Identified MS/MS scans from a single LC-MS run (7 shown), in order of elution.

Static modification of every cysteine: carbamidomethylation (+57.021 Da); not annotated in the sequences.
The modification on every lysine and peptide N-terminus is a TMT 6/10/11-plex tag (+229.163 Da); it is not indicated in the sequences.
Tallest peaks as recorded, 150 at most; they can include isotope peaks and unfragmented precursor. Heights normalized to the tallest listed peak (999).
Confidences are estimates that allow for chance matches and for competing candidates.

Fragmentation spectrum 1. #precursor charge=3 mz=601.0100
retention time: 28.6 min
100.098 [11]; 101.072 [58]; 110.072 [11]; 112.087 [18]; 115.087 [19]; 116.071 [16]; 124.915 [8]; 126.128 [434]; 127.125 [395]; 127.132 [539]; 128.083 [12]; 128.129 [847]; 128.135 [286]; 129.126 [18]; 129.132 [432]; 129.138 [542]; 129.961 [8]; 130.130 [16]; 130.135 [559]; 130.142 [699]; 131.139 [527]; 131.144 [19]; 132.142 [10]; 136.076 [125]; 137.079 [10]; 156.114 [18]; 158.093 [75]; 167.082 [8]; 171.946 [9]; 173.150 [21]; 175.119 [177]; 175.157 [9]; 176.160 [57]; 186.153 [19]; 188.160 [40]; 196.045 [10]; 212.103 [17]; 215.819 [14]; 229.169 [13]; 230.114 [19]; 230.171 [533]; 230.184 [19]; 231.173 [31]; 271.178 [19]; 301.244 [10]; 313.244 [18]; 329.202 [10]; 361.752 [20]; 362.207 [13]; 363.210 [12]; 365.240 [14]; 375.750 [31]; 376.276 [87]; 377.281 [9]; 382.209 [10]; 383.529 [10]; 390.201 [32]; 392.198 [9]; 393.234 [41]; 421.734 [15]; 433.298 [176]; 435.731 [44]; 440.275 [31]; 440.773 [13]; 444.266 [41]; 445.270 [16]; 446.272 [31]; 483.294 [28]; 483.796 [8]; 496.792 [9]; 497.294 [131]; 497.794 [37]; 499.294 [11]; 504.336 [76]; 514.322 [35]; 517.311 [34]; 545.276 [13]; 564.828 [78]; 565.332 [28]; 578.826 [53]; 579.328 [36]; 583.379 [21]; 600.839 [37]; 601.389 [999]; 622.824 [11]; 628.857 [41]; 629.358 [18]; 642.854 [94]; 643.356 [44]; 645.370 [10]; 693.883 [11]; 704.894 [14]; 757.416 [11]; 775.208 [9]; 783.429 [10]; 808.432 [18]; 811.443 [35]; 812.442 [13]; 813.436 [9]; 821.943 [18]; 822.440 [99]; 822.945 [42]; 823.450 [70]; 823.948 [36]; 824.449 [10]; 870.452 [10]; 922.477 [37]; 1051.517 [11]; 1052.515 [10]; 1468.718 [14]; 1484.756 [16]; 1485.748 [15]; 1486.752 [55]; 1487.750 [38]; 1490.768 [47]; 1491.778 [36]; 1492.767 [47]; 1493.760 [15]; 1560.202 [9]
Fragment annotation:
y1	175.119
y4	517.311
y5	645.370
y6	808.432
y7	922.477
y8	1051.517
y9^2+	704.894
b1	393.234
b2^2+	375.750
b3^2+	440.275
b4^2+	497.294
b5^2+	578.826
b6^2+	642.854
b8^2+	757.416
y1-NH3	158.093
y2-NH3	271.178
a1	365.240
immonium Q	101.072
immonium R-NH3	112.087
immonium Y	136.076
intact tag	230.171
reporter	126.128
reporter	127.125
reporter	127.132
reporter	128.129
reporter	128.135
reporter	129.126
reporter	129.132
reporter	129.138
reporter	130.130
reporter	130.135
reporter	130.142
reporter	131.139
reporter	131.144
reporter M+1	132.142
immonium Y M+1	137.079
intact tag M+1	231.173
b3^2+ M+1	440.773
b4^2+ M+1	497.794
b5^2+ M+1	579.328
b6^2+ M+1	643.356
y8 M+1	1052.515
Best match: YKENYQTQLR
Conf.: confident

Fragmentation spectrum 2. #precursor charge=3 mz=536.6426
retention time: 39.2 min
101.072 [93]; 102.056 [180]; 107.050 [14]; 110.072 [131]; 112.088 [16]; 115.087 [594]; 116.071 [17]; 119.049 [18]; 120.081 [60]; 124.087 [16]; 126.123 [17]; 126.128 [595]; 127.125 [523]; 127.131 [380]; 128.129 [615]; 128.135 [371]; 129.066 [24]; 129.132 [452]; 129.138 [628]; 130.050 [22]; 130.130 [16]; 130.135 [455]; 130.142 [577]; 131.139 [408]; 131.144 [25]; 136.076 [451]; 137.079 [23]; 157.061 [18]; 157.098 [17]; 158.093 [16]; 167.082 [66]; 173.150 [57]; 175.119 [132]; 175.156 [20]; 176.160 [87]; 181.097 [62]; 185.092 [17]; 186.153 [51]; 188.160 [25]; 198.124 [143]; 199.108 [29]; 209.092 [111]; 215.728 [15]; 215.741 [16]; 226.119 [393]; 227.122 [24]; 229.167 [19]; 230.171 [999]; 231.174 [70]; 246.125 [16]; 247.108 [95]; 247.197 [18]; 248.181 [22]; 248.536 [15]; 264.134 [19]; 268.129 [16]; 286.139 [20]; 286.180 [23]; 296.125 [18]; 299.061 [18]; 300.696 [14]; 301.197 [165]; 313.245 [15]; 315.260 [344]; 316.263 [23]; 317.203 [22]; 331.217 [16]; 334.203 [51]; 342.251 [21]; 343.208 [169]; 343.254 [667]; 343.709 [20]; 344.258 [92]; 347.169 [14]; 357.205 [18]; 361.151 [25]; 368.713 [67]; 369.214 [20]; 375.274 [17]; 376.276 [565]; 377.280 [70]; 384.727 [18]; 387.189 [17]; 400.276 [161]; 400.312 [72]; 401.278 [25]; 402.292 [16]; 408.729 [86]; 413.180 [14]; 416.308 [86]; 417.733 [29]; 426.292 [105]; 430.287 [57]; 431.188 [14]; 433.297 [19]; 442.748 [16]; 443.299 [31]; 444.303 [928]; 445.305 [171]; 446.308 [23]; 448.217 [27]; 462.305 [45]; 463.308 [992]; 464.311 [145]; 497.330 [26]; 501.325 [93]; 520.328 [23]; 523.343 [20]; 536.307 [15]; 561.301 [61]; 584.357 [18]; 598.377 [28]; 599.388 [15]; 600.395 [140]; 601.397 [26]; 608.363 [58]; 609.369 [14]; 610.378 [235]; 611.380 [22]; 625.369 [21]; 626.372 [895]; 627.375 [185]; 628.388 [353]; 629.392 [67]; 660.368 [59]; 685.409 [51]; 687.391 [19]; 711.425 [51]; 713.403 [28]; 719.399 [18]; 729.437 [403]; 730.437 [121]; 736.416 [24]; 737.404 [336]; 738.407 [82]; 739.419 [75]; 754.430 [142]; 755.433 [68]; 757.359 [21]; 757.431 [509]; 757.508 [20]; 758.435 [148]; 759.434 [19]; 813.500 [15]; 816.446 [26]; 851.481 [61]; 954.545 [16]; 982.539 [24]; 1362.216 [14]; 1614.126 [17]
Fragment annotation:
y1	376.276
y2	463.308
y3	626.372
y4	754.430
y5	851.481
b1	343.254
b2	444.303
b4	628.388
b5	757.431
b7	982.539
y3-H2O	608.363
y4-H2O	736.416
y4-NH3	737.404
y4-H2O^2+	368.713
y5-NH3^2+	417.733
b2-H2O	426.292
b3-H2O	523.343
b4-H2O	610.378
a1	315.260
a2	416.308
a4	600.395
a5	729.437
a7	954.545
int PS-CO	157.098
int PS-H2O	167.082
int TP-H2O	181.097
int PS	185.092
int PQ-CO	198.124
int TP	199.108
int PQ	226.119
int TPS-H2O	268.129
int TPS	286.139
immonium Q	101.072
immonium E	102.056
immonium Y	136.076
intact tag	230.171
reporter	126.123
reporter	126.128
reporter	127.125
reporter	127.131
reporter	128.129
reporter	128.135
reporter	129.132
reporter	129.138
reporter	130.130
reporter	130.135
reporter	130.142
reporter	131.139
reporter	131.144
immonium Y M+1	137.079
int PQ M+1	227.122
intact tag M+1	231.174
a1 M+1	316.263
b1 M+1	344.258
y4-H2O^2+ M+1	369.214
y1 M+1	377.280
b2 M+1	445.305
b2 M+2	446.308
y2 M+1	464.311
a4 M+1	601.397
y3-H2O M+1	609.369
b4-H2O M+1	611.380
y3 M+1	627.375
b4 M+1	629.392
a5 M+1	730.437
y4-NH3 M+1	738.407
y4 M+1	755.433
b5 M+1	758.435
b5 M+2	759.434
Best match: ITPSEPQYSK
Conf.: confident

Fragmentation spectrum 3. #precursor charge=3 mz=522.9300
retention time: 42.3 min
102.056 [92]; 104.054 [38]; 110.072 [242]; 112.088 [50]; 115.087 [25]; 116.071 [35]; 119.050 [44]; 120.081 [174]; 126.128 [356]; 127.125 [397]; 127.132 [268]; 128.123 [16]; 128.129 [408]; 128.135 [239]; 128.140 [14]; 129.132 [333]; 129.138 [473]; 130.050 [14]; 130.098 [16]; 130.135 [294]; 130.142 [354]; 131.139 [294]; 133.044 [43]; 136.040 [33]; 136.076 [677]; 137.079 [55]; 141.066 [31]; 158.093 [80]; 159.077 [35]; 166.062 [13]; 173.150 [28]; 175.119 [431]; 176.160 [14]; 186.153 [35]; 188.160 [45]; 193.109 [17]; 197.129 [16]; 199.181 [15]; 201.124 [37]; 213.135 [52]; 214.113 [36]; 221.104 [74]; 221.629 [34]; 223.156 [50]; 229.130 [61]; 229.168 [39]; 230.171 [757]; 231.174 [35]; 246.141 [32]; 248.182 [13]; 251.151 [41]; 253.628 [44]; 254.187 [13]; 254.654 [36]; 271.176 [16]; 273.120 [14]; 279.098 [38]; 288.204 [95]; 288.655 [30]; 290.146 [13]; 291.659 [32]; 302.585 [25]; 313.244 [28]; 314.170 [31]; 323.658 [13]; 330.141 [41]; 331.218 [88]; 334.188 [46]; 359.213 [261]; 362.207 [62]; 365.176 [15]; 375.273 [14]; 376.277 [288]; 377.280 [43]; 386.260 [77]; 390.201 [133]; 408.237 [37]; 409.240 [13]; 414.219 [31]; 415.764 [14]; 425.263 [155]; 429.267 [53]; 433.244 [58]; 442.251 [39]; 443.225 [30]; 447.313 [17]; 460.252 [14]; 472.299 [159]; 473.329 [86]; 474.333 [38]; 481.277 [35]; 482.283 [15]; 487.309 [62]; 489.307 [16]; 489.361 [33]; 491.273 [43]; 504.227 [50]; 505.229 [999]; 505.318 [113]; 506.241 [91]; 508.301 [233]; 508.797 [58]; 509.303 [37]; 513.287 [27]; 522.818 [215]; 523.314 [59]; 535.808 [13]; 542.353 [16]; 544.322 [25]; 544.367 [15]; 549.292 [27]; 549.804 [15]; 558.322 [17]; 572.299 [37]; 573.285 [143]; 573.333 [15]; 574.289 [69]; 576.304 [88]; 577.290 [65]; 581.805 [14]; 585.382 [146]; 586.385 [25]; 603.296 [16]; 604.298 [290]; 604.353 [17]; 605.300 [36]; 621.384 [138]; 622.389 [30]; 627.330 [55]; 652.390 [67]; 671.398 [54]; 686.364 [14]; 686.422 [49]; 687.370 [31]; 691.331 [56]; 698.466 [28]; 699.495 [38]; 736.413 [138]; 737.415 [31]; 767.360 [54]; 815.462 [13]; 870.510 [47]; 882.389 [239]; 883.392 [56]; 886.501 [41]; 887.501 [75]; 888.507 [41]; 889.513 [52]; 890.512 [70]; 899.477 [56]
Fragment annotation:
y1	175.119
y2	288.204
y3	425.263
y3^2+	213.135
y4	572.299
b1	390.201
b2	505.229
b3	604.298
b4	767.360
b5	882.389
y1-NH3	158.093
y2-NH3	271.176
y3-NH3	408.237
y4-CH4SO	508.301
y5-CH4SO	621.384
y6-CH4SO	736.413
y7-CH4SO	899.477
a1	362.207
a3	576.304
int HL-CO	223.156
int HL	251.151
int YD	279.098
immonium M	104.054
immonium H	110.072
immonium R-NH3	112.088
immonium C(cam)	133.044
immonium Y	136.076
intact tag	230.171
reporter	126.128
reporter	127.125
reporter	127.132
reporter	128.123
reporter	128.129
reporter	128.135
reporter	128.140
reporter	129.132
reporter	129.138
reporter	130.135
reporter	130.142
reporter	131.139
immonium Y M+1	137.079
intact tag M+1	231.174
y3-NH3 M+1	409.240
y4-CH4SO M+1	509.303
b3 M+1	605.300
y5-CH4SO M+1	622.389
y6-CH4SO M+1	737.415
b5 M+1	883.392
Best match: CDVYDIM[+15.9949]HLR
Conf.: fairly confident

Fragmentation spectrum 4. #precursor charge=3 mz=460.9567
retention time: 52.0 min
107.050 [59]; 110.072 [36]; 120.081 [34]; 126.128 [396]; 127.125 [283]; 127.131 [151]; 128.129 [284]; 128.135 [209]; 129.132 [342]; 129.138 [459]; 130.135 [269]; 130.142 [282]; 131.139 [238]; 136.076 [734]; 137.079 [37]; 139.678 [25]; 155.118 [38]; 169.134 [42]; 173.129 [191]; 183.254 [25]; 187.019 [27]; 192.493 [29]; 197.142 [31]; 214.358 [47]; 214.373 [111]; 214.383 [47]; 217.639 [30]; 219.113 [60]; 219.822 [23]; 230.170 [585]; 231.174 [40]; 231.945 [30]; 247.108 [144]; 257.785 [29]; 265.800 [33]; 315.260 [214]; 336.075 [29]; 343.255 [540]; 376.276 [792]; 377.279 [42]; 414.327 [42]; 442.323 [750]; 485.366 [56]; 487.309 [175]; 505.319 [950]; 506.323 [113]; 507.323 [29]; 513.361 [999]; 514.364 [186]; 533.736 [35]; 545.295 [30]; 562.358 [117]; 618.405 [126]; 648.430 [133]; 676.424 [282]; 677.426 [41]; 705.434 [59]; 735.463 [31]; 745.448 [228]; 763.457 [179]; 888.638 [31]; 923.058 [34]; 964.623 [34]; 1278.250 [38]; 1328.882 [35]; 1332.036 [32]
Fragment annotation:
y1	376.276
y2	505.319
y3	618.405
y4	705.434
b1	343.255
b2	442.323
b3	513.361
b4	676.424
b5	763.457
y2-H2O	487.309
b5-H2O	745.448
a1	315.260
a2	414.327
a3	485.366
a4	648.430
a5	735.463
immonium Y	136.076
intact tag	230.170
reporter	126.128
reporter	127.125
reporter	127.131
reporter	128.129
reporter	128.135
reporter	129.132
reporter	129.138
reporter	130.135
reporter	130.142
reporter	131.139
immonium Y M+1	137.079
intact tag M+1	231.174
y1 M+1	377.279
y2 M+1	506.323
y2 M+2	507.323
b3 M+1	514.364
b4 M+1	677.426
Best match: IVAYSIEK
Conf.: confident

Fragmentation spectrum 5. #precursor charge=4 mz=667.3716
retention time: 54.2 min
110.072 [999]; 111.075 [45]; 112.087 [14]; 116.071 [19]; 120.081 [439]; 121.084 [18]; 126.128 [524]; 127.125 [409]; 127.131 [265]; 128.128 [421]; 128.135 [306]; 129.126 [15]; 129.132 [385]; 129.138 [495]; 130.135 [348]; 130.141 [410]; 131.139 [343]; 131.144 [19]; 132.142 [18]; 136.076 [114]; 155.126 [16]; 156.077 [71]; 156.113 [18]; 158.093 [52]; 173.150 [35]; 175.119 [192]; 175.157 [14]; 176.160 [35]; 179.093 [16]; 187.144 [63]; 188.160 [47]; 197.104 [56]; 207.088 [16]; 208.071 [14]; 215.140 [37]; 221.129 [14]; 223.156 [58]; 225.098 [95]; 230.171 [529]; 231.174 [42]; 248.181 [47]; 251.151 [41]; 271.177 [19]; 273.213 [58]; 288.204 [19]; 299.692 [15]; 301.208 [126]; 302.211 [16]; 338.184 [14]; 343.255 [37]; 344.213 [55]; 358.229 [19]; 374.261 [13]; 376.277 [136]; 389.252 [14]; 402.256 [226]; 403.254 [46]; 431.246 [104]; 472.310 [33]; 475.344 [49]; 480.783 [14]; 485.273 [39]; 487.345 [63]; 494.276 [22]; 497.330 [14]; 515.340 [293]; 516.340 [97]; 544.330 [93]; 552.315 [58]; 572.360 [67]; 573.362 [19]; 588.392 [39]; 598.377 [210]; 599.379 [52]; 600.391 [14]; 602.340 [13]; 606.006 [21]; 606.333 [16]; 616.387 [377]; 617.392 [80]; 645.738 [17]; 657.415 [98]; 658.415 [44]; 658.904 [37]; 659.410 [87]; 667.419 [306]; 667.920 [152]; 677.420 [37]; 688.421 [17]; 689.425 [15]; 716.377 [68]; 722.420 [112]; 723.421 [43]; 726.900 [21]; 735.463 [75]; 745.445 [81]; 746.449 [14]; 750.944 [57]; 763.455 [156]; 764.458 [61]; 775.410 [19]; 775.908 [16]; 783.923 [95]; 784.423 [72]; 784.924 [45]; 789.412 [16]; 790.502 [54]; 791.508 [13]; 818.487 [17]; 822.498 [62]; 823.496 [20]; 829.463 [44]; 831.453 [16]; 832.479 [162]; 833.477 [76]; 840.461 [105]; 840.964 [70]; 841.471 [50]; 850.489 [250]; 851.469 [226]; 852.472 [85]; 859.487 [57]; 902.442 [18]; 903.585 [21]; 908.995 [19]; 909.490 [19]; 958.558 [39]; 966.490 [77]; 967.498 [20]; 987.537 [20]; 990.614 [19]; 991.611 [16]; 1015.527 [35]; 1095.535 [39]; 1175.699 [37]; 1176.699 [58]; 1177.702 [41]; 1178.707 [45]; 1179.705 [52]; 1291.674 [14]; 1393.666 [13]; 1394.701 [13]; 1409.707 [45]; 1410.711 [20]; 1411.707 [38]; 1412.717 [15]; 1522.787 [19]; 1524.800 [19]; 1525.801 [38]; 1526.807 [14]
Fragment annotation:
y1	175.119
y2	288.204
y3	389.252
y4	552.315
y6	722.420
y7	851.469
y8	966.490
y9	1095.535
y10^2+	726.900
y11^2+	783.923
y12^2+	840.461
y13^2+	908.995
b1	301.208
b2	402.256
b3	515.340
b4	616.387
b5	763.455
b6	850.489
b7^2+	494.276
b12^3+	606.006
b18^3+	831.453
y1-NH3	158.093
y2-NH3	271.177
y11-NH3^2+	775.410
b3-H2O	497.330
b4-H2O	598.377
b5-H2O	745.445
b6-H2O	832.479
b7-H2O^2+	485.273
a1	273.213
a2	374.261
a3	487.345
a4	588.392
a5	735.463
a6	822.498
int TL-CO	187.144
int SH-CO	197.104
int SH-H2O	207.088
int TL	215.140
int HL-CO	223.156
int SH	225.098
int HL	251.151
int SHL	338.184
int NK	472.310
int KED	602.340
int NKED	716.377
immonium H	110.072
immonium R-NH3	112.087
immonium F	120.081
immonium Y	136.076
intact tag	230.171
reporter	126.128
reporter	127.125
reporter	127.131
reporter	128.128
reporter	128.135
reporter	129.126
reporter	129.132
reporter	129.138
reporter	130.135
reporter	130.141
reporter	131.139
reporter	131.144
immonium H M+1	111.075
immonium F M+1	121.084
reporter M+1	132.142
intact tag M+1	231.174
b1 M+1	302.211
b3 M+1	516.340
b4-H2O M+1	599.379
b4 M+1	617.392
y6 M+1	723.421
b5-H2O M+1	746.449
b5 M+1	764.458
y11-NH3^2+ M+1	775.908
y11^2+ M+1	784.423
y11^2+ M+2	784.924
a6 M+1	823.496
b6-H2O M+1	833.477
y12^2+ M+1	840.964
y12^2+ M+2	841.471
y7 M+1	852.472
y13^2+ M+1	909.490
y8 M+1	967.498
Best match: ATLTFSHLNKEDEGLYTIR
Conf.: confident

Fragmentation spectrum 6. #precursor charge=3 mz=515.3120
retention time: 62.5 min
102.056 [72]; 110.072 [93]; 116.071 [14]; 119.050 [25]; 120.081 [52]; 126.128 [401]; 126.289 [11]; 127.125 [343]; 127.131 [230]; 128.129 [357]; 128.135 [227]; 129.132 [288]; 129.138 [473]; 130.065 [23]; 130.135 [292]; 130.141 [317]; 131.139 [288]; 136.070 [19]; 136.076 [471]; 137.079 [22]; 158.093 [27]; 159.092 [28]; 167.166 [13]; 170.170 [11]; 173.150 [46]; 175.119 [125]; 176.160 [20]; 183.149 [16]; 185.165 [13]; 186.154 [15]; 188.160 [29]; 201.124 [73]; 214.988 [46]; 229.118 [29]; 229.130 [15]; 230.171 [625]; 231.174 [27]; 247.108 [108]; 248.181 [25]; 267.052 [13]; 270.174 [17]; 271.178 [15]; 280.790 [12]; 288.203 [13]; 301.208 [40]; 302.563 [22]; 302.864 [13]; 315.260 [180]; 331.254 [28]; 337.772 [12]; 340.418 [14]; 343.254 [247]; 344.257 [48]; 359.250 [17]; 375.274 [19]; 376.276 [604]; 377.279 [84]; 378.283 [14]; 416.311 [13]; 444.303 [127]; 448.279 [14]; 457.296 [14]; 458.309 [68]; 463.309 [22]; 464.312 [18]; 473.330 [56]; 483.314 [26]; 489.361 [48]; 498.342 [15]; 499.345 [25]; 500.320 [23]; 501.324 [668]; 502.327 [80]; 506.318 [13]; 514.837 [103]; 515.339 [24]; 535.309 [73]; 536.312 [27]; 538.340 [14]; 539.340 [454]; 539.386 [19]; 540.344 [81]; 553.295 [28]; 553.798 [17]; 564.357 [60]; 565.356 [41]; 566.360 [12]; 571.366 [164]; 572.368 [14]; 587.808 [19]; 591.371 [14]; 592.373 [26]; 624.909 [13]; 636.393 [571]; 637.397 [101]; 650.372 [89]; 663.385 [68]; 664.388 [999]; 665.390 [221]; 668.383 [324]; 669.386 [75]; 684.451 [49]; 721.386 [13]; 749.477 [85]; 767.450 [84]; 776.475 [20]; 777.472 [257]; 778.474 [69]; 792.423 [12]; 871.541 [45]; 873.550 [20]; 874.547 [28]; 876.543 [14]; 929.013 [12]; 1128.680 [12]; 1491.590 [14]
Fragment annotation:
y1	376.276
y2	539.340
y2^2+	270.174
y3	668.383
y4	767.450
b1	343.254
b2	444.303
b3	501.324
b4	664.388
b5	777.472
b6	876.543
y1-NH3	359.250
y3-H2O	650.372
b3-H2O	483.314
a1	315.260
a2	416.311
a3	473.330
a4	636.393
a5	749.477
int VE-CO	201.124
int VE	229.118
immonium E	102.056
immonium Y	136.076
intact tag	230.171
reporter	126.128
reporter	127.125
reporter	127.131
reporter	128.129
reporter	128.135
reporter	129.132
reporter	129.138
reporter	130.135
reporter	130.141
reporter	131.139
immonium Y M+1	137.079
intact tag M+1	231.174
b1 M+1	344.257
y1 M+1	377.279
y1 M+2	378.283
b3 M+1	502.327
y2 M+1	540.344
a4 M+1	637.397
b4 M+1	665.390
y3 M+1	669.386
b5 M+1	778.474
Best match: ITGYIVEYK
Conf.: confident

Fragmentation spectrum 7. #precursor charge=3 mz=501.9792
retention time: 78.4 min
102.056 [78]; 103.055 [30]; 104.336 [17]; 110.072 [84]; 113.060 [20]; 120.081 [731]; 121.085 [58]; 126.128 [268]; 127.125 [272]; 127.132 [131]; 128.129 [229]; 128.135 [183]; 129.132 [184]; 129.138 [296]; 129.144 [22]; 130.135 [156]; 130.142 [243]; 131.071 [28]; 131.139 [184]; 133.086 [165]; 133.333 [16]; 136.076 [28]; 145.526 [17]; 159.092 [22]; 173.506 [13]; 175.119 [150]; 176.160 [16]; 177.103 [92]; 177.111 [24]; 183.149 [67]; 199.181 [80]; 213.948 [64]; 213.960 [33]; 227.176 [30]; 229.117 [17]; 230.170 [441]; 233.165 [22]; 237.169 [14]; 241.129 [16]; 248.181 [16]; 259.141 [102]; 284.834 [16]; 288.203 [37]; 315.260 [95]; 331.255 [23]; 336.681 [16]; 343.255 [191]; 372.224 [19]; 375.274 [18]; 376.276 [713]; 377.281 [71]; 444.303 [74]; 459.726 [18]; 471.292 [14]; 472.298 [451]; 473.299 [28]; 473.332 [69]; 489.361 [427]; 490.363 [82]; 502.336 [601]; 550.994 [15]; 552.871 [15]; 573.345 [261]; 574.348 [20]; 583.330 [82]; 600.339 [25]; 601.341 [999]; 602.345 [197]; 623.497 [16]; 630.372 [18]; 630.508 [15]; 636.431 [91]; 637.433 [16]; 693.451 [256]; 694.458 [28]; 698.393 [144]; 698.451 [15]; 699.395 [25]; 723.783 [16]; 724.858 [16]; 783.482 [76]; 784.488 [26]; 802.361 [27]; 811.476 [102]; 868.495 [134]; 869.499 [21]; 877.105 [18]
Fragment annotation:
y1	376.276
y2	489.361
y3	636.431
y4	693.451
b1	343.255
b2	472.298
b3	601.341
b4	698.393
b5	811.476
b6	868.495
b3-H2O	583.330
a1	315.260
a2	444.303
a3	573.345
a5	783.482
immonium E	102.056
immonium F	120.081
intact tag	230.170
reporter	126.128
reporter	127.125
reporter	127.132
reporter	128.129
reporter	128.135
reporter	129.132
reporter	129.138
reporter	129.144
reporter	130.135
reporter	130.142
reporter	131.139
immonium F M+1	121.085
y1 M+1	377.281
b2 M+1	473.299
y2 M+1	490.363
a3 M+1	574.348
b3 M+1	602.345
y3 M+1	637.433
y4 M+1	694.458
b4 M+1	699.395
a5 M+1	784.488
b6 M+1	869.499
Best match: LEEPLGFIK
Conf.: confident

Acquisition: Source species: Mus musculus. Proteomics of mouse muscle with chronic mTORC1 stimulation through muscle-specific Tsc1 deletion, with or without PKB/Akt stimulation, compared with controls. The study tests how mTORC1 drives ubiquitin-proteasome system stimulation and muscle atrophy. Sample conditions: material: skeletal muscle. The protease here was trypsin. The measurements were made on Q Exactive HF.